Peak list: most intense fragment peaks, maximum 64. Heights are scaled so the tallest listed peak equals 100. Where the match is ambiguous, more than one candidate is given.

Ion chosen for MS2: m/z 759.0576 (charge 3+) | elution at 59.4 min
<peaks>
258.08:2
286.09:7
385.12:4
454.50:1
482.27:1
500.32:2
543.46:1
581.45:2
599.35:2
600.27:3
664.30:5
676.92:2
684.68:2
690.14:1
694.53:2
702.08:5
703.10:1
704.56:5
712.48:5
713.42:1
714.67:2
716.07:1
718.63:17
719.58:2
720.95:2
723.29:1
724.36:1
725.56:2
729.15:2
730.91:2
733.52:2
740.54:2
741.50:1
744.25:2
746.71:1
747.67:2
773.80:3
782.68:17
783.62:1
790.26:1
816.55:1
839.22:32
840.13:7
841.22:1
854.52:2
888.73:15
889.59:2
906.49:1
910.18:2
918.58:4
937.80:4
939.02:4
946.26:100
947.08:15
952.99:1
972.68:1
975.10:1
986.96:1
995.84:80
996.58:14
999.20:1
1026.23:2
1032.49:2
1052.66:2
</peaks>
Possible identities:
1. DGLVDVLQGEYNLLNREAEK - 99%
Modified residues: none; Chemical formula: C98H159N27O35; Error: +0.8 ppm; Share of listed intensity explained: 69%; Backbone bonds with an ion: 6 of 19; Protein: Aldo-keto reductase IolS (iolS, P46336); Protein positions: 168-187; Taxon: Bacillus subtilis; Stretches of unproven order: D1-L3, G9-K20
Interpreted peaks: 286.09: b3, 385.12: b4, 599.35: b6, 664.30: y17^3+, 712.48: b7, 713.42: b7 isotope, 718.63: y12^2+, 782.68: y13^2+, 839.22: y14^2+, 888.73: y15^2+, 946.26: y16^2+, 995.84: y17^2+

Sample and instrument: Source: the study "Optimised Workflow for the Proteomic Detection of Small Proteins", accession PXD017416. The sample was sourced from Bacillus subtilis subsp. subtilis str. 168. Sample conditions: strain: 168 trp+; material: cells (intracellular proteins); extract: Lys-C digest; method: LTQ Orbitrap Elite, CID. Fragmented using CID. MS2 resolution: low (0.5 m/z tolerance).